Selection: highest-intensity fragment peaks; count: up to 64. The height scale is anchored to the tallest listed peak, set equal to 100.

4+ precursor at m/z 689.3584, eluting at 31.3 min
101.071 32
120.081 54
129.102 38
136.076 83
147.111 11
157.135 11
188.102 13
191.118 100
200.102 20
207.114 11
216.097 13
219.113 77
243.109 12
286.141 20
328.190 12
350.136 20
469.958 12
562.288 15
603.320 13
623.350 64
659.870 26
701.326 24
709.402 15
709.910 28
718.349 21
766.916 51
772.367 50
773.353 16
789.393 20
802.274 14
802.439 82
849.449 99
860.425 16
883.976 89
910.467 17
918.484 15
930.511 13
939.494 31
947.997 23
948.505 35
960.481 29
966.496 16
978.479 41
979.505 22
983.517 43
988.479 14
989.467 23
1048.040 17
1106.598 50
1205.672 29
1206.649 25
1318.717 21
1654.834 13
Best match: AFLNTNGAAQYADVLVKEPEPLHEK (99%)
Molecular formula: C124H192N32O39 | Mass error: +0.7 ppm | Intensity explained: 84% | Bonds covered: 16 of 24 | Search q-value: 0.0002
Assignments:
| m/z | ion |
|---|---|
| 101.071 | imm. Q |
| 120.081 | imm. F |
| 129.102 | y1-18 |
| 136.076 | imm. Y |
| 147.111 | y1 |
| 188.102 | int. NT-28 |
| 191.118 | a2 |
| 200.102 | int. AQ |
| 207.114 | y3^2 |
| 216.097 | int. NT |
| 219.113 | b2 |
| 243.109 | int. NGA |
| 286.141 | int. ADV |
| 350.136 | int. YAD |
| 603.320 | y10^2 |
| 623.350 | y5 |
| 659.870 | y11^2 |
| 701.326 | b7-17 |
| 709.402 | y12^2 |
| 718.349 | b7 |
| 766.916 | y13^2 |
| 772.367 | b8-17 |
| 789.393 | b8 |
| 802.439 | y14^2 |
| 849.449 | y7 |
| 860.425 | b9 |
| 883.976 | y15^2 |
| 939.494 | y16-17^2 |
| 947.997 | y16^2 |
| 948.505 | y16^2 13C |
| 960.481 | y8-18 |
| 978.479 | y8 |
| 983.517 | y17^2 |
| 988.479 | b10 |
| 1106.598 | y9 |
| 1205.672 | y10 |
| 1318.717 | y11 |

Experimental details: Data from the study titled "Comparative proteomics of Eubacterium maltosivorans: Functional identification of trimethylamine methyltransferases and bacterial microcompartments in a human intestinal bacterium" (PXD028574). The sample was sourced from Eubacterium maltosivorans. Sample conditions: material: cells; medium: basal medium with 2.5 g/L peptone and 2.5 g/L yeast extract; time: late exponential phase. Digestion enzyme: trypsin. Acquisition details: instrument Orbitrap Exploris 480, fragmentation HCD.